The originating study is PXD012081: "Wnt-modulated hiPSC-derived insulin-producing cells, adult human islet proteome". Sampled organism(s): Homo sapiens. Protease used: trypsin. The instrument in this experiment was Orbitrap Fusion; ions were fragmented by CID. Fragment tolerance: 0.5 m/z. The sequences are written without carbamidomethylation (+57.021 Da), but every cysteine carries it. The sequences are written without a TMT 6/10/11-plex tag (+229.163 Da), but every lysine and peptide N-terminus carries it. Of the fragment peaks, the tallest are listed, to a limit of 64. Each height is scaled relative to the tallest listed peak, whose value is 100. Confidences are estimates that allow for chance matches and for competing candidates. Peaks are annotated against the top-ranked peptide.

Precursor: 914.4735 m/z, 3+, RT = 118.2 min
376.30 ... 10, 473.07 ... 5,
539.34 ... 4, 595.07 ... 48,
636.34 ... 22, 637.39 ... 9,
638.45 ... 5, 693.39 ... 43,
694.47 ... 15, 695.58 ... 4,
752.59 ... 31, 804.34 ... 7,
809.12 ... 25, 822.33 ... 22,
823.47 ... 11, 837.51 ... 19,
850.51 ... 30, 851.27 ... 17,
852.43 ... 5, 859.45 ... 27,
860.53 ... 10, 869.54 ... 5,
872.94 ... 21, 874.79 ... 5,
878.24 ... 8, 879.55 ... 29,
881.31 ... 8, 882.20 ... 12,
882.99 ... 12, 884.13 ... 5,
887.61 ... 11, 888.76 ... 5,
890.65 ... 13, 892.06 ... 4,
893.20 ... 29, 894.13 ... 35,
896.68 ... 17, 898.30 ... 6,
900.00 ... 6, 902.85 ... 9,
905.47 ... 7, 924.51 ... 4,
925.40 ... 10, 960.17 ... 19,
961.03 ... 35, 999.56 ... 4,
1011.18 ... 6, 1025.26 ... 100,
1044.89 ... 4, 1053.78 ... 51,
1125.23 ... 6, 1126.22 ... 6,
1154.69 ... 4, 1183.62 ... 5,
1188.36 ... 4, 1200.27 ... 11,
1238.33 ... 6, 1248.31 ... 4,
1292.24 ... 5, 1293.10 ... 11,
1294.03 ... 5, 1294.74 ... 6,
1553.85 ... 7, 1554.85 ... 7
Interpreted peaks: {"376.30": "y1", "539.34": "y2", "595.07": "b9 2+", "636.34": "y3", "637.39": "y3 iso1", "693.39": "y4", "694.47": "y4 iso1", "752.59": "b12 2+", "804.34": "y5-H2O", "809.12": "b13 2+", "822.33": "y5", "823.47": "y5 iso1", "850.51": "b14-H2O 2+", "859.45": "b14 2+", "890.65": "y14-H2O 2+", "893.20": "y6", "925.40": "b15 2+", "960.17": "b16 2+", "1025.26": "b17 2+", "1053.78": "b18 2+", "1183.62": "b20 2+", "1188.36": "b9", "1200.27": "y20 2+", "1553.85": "y12", "1554.85": "y12 iso1"}
Rank 1: LSVSGRDEN(+0.98)SVELTMAEGPYK 0.90
Formula: C112[13C]8H195N27[15N]2O41S; Calculated mass: 2740.3995 Da; Explained intensity: 60%; Backbone bonds with an ion: 11 of 20; Species: Homo sapiens; Residues the ladder does not order: S2-N9, S10-E12